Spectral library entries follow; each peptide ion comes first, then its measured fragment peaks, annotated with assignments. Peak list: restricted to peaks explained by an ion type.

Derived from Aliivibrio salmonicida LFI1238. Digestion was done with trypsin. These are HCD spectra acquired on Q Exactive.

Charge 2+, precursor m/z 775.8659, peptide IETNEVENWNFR
MZ 865.395 INT 100 "y6+"
MZ 215.139 INT 86 "a2+"
MZ 243.134 INT 79 "b2+"
MZ 964.463 INT 73 "y7+"
MZ 736.352 INT 55 "y5+"
MZ 216.098 INT 43 "internal-TN"
MZ 345.140 INT 37 "internal-ETN"
MZ 175.119 INT 32 "y1+"
MZ 436.230 INT 31 "y3+"
MZ 622.309 INT 29 "y4+"
MZ 1308.597 INT 27 "y10+"
MZ 244.093 INT 26 "internal-NE"
MZ 1093.506 INT 24 "y8+"
MZ 1207.549 INT 21 "y9+"
MZ 322.187 INT 21 "y2+"
MZ 343.161 INT 20 "internal-NEV"
MZ 120.081 INT 18 "F immonium"
MZ 327.130 INT 14 "internal-ETN-H2O"
MZ 229.118 INT 13 "internal-EV"
MZ 213.087 INT 11 "internal-ET-H2O"
MZ 201.123 INT 11 "internal-EV-CO"
MZ 226.082 INT 11 "internal-NE-H2O"
MZ 344.182 INT 10 "b3+"
MZ 848.371 INT 10 "y6-NH3+"
MZ 847.383 INT 9 "y6-H2O+"
MZ 587.266 INT 8 "b5+"
MZ 159.092 INT 8 "W immonium"
MZ 198.087 INT 8 "internal-TN-H2O"
MZ 1075.496 INT 8 "y8-H2O+"
MZ 474.180 INT 7 "internal-ETNE"
MZ 326.170 INT 7 "b3-H2O+"
MZ 419.203 INT 7 "y3-NH3+"
MZ 719.324 INT 6 "y11++"
MZ 301.129 INT 6 "internal-NW"
MZ 231.098 INT 6 "internal-ET"
MZ 1291.574 INT 6 "y10-NH3+"
MZ 441.197 INT 5 "b4-NH3+"
MZ 158.092 INT 5 "y1-NH3+"
Estimated confidence: 99%

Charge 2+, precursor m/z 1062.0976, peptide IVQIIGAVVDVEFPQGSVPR
MZ 341.218 INT 100 "b3+"
MZ 1556.807 INT 36 "y15+"
MZ 1329.680 INT 36 "y12+"
MZ 454.302 INT 34 "b4+"
MZ 740.404 INT 33 "y7+"
MZ 887.473 INT 27 "y8+"
MZ 1230.612 INT 25 "y11+"
MZ 1115.584 INT 24 "y10+"
MZ 272.172 INT 18 "y2+"
MZ 1016.516 INT 17 "y9+"
MZ 228.134 INT 17 "internal-VQ"
MZ 1428.749 INT 17 "y13+"
MZ 242.150 INT 16 "internal-QI"
MZ 213.160 INT 16 "b2+"
MZ 1669.892 INT 13 "y16+"
MZ 199.180 INT 12 "internal-II-CO"
MZ 185.165 INT 12 "a2+"
MZ 355.234 INT 11 "internal-QII"
MZ 214.155 INT 11 "internal-QI-CO"
MZ 695.444 INT 10 "b7+"
MZ 227.175 INT 10 "internal-II"
MZ 426.307 INT 9 "a4+"
MZ 284.197 INT 8 "internal-IIG"
MZ 1499.787 INT 8 "y14+"
MZ 794.513 INT 6 "b8+"
MZ 567.386 INT 6 "b5+"
MZ 175.119 INT 5 "y1+"
MZ 197.128 INT 5 "internal-VP"
MZ 313.223 INT 5 "a3+"
MZ 515.294 INT 5 "y5+"
MZ 371.240 INT 4 "y3+"
MZ 226.119 INT 4 "internal-PQ"
MZ 255.145 INT 4 "y2-NH3+"
MZ 624.408 INT 3 "b6+"
MZ 283.140 INT 3 "internal-PQG"
MZ 1782.980 INT 3 "y17+"
MZ 327.203 INT 3 "internal-GAVV"
MZ 171.113 INT 3 "internal-IG"
Estimated confidence: 99%

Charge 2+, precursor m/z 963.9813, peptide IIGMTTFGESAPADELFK
MZ 819.425 INT 100 "y7+"
MZ 284.197 INT 91 "b3+"
MZ 199.180 INT 80 "a2+"
MZ 1163.558 INT 68 "y11+"
MZ 977.496 INT 39 "y9+"
MZ 1310.628 INT 36 "y12+"
MZ 227.175 INT 36 "b2+"
MZ 284.124 INT 35 "internal-PAD"
MZ 413.166 INT 28 "internal-PADE"
MZ 294.181 INT 27 "y2+"
MZ 536.309 INT 26 "y4+"
MZ 147.113 INT 23 "y1+"
MZ 890.462 INT 23 "y8+"
MZ 526.251 INT 21 "internal-PADEL"
MZ 1411.672 INT 20 "y13+"
MZ 290.117 INT 19 "internal-GMT"
MZ 243.134 INT 19 "internal-EL"
MZ 215.139 INT 17 "internal-EL-CO"
MZ 407.265 INT 17 "y3+"
MZ 1512.729 INT 17 "y14+"
MZ 272.106 INT 15 "internal-GMT-H2O"
MZ 651.334 INT 13 "y5+"
MZ 1106.535 INT 13 "y10+"
MZ 403.200 INT 12 "internal-IGMT"
MZ 169.097 INT 11 "internal-AP"
MZ 358.161 INT 10 "internal-DEL"
MZ 187.071 INT 10 "internal-GE"
MZ 334.140 INT 9 "internal-FGE"
MZ 189.069 INT 9 "internal-GM"
MZ 217.082 INT 9 "internal-ES"
MZ 673.318 INT 8 "internal-PADELF"
MZ 302.152 INT 8 "internal-IGM"
MZ 245.077 INT 8 "internal-DE"
Estimated confidence: 99%

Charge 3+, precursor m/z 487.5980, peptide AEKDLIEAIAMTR
MZ 478.244 INT 100 "y4+"
MZ 407.207 INT 34 "y3+"
MZ 591.328 INT 30 "y5+"
MZ 175.119 INT 30 "y1+"
MZ 662.365 INT 25 "y6+"
MZ 102.055 INT 24 "E immonium"
MZ 157.133 INT 19 "internal-AI-CO"
MZ 557.292 INT 18 "b5+"
MZ 259.140 INT 17 "y2-NH3+"
MZ 791.407 INT 15 "y7+"
MZ 670.377 INT 14 "b6+"
MZ 276.166 INT 13 "y2+"
MZ 185.128 INT 12 "internal-AI"
MZ 173.092 INT 11 "a2+"
MZ 201.087 INT 11 "b2+"
MZ 870.455 INT 10 "b8+"
MZ 229.118 INT 9 "internal-DL"
MZ 201.123 INT 9 "internal-DL-CO"
MZ 444.209 INT 9 "b4+"
MZ 357.213 INT 8 "internal-KDL"
MZ 799.419 INT 7 "b7+"
MZ 158.092 INT 6 "y1-NH3+"
MZ 426.198 INT 5 "b4-H2O+"
MZ 244.129 INT 5 "internal-KD"
MZ 175.090 INT 5 "internal-AM-CO"
MZ 773.397 INT 4 "y7-H2O+"
MZ 390.179 INT 4 "y3-NH3+"
MZ 243.134 INT 4 "internal-IE"
MZ 104.053 INT 4 "M immonium"
MZ 215.139 INT 4 "internal-IE-CO"
MZ 203.085 INT 4 "internal-AM"
MZ 470.297 INT 4 "internal-KDLI"
MZ 539.281 INT 4 "b5-H2O+"
MZ 461.217 INT 3 "y4-NH3+"
MZ 183.077 INT 3 "b2-H2O+"
MZ 529.297 INT 3 "a5+"
MZ 233.095 INT 3 "internal-MT"
Estimated confidence: 99%

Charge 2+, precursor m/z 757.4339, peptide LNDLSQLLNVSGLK
MZ 343.161 INT 100 "b3+"
MZ 228.134 INT 47 "b2+"
MZ 1058.620 INT 37 "y10+"
MZ 730.445 INT 37 "y7+"
MZ 404.250 INT 31 "y4+"
MZ 617.362 INT 27 "y6+"
MZ 147.113 INT 23 "y1+"
MZ 129.102 INT 21 "y1-H2O+"
MZ 843.529 INT 21 "y8+"
MZ 211.108 INT 17 "b2-NH3+"
MZ 317.218 INT 16 "y3+"
MZ 200.139 INT 14 "a2+"
MZ 130.086 INT 13 "y1-NH3+"
MZ 326.134 INT 13 "b3-NH3+"
MZ 971.590 INT 12 "y9+"
MZ 503.320 INT 11 "y5+"
MZ 329.181 INT 10 "internal-LSQ"
MZ 1171.702 INT 8 "y11+"
MZ 1286.733 INT 8 "y12+"
Estimated confidence: 99%